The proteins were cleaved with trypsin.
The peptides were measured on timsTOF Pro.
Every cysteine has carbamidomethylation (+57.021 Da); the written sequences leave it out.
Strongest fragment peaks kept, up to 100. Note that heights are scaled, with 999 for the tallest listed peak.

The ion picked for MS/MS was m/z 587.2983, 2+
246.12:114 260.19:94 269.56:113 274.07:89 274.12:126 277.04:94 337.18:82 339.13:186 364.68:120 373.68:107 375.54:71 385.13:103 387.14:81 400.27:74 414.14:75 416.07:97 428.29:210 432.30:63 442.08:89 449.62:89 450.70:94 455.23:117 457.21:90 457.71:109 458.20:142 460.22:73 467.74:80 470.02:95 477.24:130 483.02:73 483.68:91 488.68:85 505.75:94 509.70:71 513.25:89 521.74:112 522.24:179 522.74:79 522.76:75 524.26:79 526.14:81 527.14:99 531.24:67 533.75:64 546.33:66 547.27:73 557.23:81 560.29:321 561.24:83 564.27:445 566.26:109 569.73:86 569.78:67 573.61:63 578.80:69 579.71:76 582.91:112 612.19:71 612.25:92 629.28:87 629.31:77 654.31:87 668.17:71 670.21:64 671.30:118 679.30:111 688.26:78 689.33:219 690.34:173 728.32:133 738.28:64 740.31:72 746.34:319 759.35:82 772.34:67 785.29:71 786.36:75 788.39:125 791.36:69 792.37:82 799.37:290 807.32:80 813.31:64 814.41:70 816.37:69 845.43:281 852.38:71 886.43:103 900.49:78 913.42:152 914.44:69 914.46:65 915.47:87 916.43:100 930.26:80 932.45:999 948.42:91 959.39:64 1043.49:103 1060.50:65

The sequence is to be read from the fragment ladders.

The precursor has m/z 587.2983 and charge 2+, which gives a neutral mass of 1172.582 Da.

From the C-terminus, the y series, with water plus one proton (19.018) as its origin:
y? 560.29: +541.27 = a gap that this step does not resolve
y? 689.33: +129.04 = E
y? 788.39: +99.06 = V
y? 845.43: +57.04 = G
y? 932.45: +87.02 = S
y? 1060.50: +128.05 = Q
Remainder from the last y ion to MH+: 113.09 = L/I

That gives LQSGVE(541.27 Da); these steps do not settle the rest. Each L may be isoleucine.

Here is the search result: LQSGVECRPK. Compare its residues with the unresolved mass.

Gap 541.27 -> C(cam)RPK (541.279)
Peptide mass: 1172.597 Da (calculated).

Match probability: 99%
Fragment annotation: y4 = 560.29, y5 = 689.33, y6 = 788.39, y7 = 845.43, y8 = 932.45, y9 = 1060.50, y8-18 = 914.44, y9-17 = 1043.49, y9-18^2 = 521.74, y9-17^2 = 522.24, b8-17^2 = 457.21